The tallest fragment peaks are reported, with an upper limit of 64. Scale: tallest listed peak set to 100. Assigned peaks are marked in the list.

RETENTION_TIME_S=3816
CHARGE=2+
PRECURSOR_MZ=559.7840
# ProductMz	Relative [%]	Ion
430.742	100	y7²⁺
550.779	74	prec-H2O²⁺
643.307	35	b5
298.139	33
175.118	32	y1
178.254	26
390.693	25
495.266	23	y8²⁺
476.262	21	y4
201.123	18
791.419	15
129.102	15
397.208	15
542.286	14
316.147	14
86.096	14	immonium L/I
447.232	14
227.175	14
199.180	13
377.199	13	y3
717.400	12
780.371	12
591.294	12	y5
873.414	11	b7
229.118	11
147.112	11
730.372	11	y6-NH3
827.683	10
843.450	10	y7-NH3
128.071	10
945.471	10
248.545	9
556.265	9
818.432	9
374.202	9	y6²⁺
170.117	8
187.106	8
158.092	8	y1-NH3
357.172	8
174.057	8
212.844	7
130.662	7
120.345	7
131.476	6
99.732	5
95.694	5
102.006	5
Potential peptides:
- EELRDVMAR, 0.99
Theoretical neutral mass: 1117.5550 Da | Precursor error: -1.4 ppm | Intensity explained: 49% | Bond coverage: 8 of 8 | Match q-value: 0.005 | Precursor neutral mass: 1117.553 Da | Order taken from the database: none

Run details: Digestion: trypsin. MS2 fragmentation method: HCD.